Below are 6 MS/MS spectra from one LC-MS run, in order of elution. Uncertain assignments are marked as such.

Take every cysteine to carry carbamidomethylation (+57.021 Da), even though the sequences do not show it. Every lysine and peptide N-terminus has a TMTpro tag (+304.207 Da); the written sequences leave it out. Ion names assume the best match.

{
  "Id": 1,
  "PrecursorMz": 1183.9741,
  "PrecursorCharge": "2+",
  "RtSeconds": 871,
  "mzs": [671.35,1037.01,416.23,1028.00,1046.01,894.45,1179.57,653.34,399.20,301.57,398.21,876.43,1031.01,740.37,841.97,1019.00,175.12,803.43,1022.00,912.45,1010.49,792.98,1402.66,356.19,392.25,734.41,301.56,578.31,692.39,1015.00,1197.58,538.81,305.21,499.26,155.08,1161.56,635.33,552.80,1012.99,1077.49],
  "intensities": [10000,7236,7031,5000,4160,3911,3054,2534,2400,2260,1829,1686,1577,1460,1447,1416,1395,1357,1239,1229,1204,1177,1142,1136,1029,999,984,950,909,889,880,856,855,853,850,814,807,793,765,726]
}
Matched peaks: y4 416.23; y7-H3PO4 653.34; y4-NH3 399.20; y4-H2O 398.21; y1 175.12; b5-H2O 803.43; b1 392.25; b4 734.41; b3 578.31; b9-H3PO4 1197.58; whole tag 305.21; y5-H3PO4 499.26
Possible sequences:
1. SGERSGYSS[Phospho]PGS[Phospho]PGT[Phospho]PGSR [20%]
2. SGERS[Phospho]GYSSPGS[Phospho]PGT[Phospho]PGSR [15%]
3. SGERS[Phospho]GYSS[Phospho]PGS[Phospho]PGTPGSR [10%]
4. SGERS[Phospho]GYS[Phospho]S[Phospho]PGSPGTPGSR [10%]
Too few site-determining ions to place the modification firmly.
Neutral mass: 2365.934 Da

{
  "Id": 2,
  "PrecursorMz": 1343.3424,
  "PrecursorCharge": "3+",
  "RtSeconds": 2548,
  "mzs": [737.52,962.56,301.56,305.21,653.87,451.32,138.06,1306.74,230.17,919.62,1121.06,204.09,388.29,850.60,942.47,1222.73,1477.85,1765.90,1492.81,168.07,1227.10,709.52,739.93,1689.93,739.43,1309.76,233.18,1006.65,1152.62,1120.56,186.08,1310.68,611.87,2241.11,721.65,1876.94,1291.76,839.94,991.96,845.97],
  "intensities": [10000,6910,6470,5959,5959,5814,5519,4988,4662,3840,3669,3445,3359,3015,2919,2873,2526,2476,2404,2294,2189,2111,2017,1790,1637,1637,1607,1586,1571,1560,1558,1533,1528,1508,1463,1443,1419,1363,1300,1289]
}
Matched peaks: b1 737.52; y6 962.56; whole tag 305.21; y9²⁺ 653.87; y1 451.32; y9 1306.74; b3-H2O 919.62; y20²⁺+i 1121.06; b2 850.60; b6-H3PO4 1222.73; b9-H3PO4 1477.85; y14 1765.90; y11 1492.81; a1 709.52; b9-H3PO4²⁺+i 739.93; b11-H3PO4 1689.93; b9-H3PO4²⁺ 739.43; b7-H3PO4 1309.76; b4-H2O 1006.65; y20²⁺ 1120.56; b6-H3PO4²⁺ 611.87; y13²⁺ 839.94
Possible sequences:
1. KLSSS[Phospho]ESPAPDTGSSAASGEADTSRPGTQQK with an M+1 precursor [25%]
2. KLS[Phospho]SSESPAPDTGSSAASGEADTSRPGTQQK with an M+1 precursor [25%]
3. KLSS[Phospho]SESPAPDTGSSAASGEADTSRPGTQQK with an M+1 precursor [25%]
4. KLSSSES[Phospho]PAPDTGSSAASGEADTSRPGTQQK with an M+1 precursor [15%]
Too few site-determining ions to place the modification firmly.
Neutral mass: 4027.005 Da (M+1 peak)

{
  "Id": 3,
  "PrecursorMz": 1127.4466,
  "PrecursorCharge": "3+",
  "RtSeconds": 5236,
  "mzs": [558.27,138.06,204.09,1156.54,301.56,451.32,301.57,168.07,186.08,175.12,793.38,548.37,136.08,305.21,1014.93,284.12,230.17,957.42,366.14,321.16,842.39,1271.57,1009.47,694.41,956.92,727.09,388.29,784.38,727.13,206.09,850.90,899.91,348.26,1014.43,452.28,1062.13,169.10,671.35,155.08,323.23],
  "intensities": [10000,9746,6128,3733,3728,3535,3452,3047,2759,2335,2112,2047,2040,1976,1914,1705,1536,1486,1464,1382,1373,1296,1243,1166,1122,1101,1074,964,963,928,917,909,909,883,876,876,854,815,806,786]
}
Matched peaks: y4 558.27; y10 1156.54; y1 175.12; Imm-Y 136.08; whole tag 305.21; internal PAD 284.12; y2-NH3 321.16; y11 1271.57; y9 1009.47
Possible sequences:
1. RS[Phospho]YS[Phospho]RFEEEDDDDDFPAPADGYYR with an M+1 precursor [30%]
2. RSY[Phospho]S[Phospho]RFEEEDDDDDFPAPADGYYR with an M+1 precursor [15%]
3. RS[Phospho]Y[Phospho]SRFEEEDDDDDFPAPADGYYR with an M+1 precursor [15%]
Too few site-determining ions to place the modification firmly.
Neutral mass: 3379.318 Da (M+1 peak)

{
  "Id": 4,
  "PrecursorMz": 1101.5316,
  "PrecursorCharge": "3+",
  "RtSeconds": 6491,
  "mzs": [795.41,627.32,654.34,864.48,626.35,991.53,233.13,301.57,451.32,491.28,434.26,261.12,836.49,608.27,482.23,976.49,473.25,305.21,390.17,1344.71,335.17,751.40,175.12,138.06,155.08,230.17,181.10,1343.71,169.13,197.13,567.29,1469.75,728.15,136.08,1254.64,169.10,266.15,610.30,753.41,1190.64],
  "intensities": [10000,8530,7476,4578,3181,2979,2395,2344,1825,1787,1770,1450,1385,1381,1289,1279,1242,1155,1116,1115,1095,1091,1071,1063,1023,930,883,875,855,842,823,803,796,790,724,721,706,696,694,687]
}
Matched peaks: y9 795.41; y7 627.32; b3 654.34; b5 864.48; a3 626.35; y11 991.53; internal YP-CO 233.13; b2 491.28; b1 434.26; internal YP 261.12; a5 836.49; internal PPATD 482.23; y5 473.25; whole tag 305.21; internal PYE 390.17; y15+i 1344.71; b4 751.40; y1 175.12; internal PG 155.08; y15 1343.71; internal PV-CO 169.13; internal PV 197.13; y17-H3PO4 1469.75; Imm-Y 136.08; internal PA 169.10; internal PPA 266.15; y7-NH3 610.30
Possible sequences:
1. EGYPLPYEPPATDGS[Phospho]PGPTPVPAPGPGSGR with an M+1 precursor [55%]
2. EGYPLPY[Phospho]EPPATDGSPGPTPVPAPGPGSGR with an M+1 precursor [25%]
Too few site-determining ions to place the modification firmly.
Neutral mass: 3301.573 Da (M+1 peak)

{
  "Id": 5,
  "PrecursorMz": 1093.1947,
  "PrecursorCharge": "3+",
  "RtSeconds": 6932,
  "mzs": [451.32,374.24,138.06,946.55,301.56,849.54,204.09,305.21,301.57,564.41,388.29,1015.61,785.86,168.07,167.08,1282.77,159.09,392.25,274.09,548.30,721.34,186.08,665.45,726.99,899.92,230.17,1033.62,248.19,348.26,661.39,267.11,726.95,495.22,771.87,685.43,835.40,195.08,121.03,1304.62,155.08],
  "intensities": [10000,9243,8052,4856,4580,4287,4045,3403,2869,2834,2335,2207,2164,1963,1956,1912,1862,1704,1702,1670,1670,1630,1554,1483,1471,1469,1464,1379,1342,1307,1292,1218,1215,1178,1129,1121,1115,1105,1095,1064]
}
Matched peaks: y1 451.32; y5 849.54; whole tag 305.21; y2 564.41; y7-H3PO4 1015.61; b13-H3PO4²⁺ 785.86; y10-H3PO4 1282.77; Imm-W 159.09; y7-H2O²⁺ 548.30; b12-H3PO4²⁺ 721.34; y3 665.45; b15-H3PO4²⁺ 899.92; internal HEVE 495.22; b14-H3PO4²⁺ 835.40; b11-H3PO4 1304.62
Possible sequences:
1. S[Phospho]PGSGSQSSGWHEVEPGLPS[Phospho]PSTLK with an M+1 precursor [35%]
2. SPGS[Phospho]GSQSSGWHEVEPGLPS[Phospho]PSTLK with an M+1 precursor [25%]
3. SPGSGS[Phospho]QSSGWHEVEPGLPS[Phospho]PSTLK with an M+1 precursor [15%]
4. SPGSGSQS[Phospho]SGWHEVEPGLPS[Phospho]PSTLK with an M+1 precursor [5%]
Too few site-determining ions to place the modification firmly.
Neutral mass: 3276.562 Da (M+1 peak)

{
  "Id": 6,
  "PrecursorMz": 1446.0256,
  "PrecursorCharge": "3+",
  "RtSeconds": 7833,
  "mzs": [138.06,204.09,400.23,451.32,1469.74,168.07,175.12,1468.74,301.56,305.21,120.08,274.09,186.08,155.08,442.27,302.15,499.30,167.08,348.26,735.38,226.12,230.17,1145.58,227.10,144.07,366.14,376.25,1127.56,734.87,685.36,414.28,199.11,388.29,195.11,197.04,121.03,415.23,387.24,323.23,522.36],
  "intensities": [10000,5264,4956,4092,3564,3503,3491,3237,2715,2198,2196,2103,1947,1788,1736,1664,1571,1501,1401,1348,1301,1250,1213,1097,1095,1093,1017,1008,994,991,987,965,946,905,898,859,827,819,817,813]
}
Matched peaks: no assignments
Possible sequences: none found
Neutral mass: 4335.055 Da

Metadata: The analysed material came from Mus musculus. Recorded for this sample: material: brain. For digestion, trypsin was used. Peptides were fragmented with HCD and the spectra were recorded on Q Exactive HF.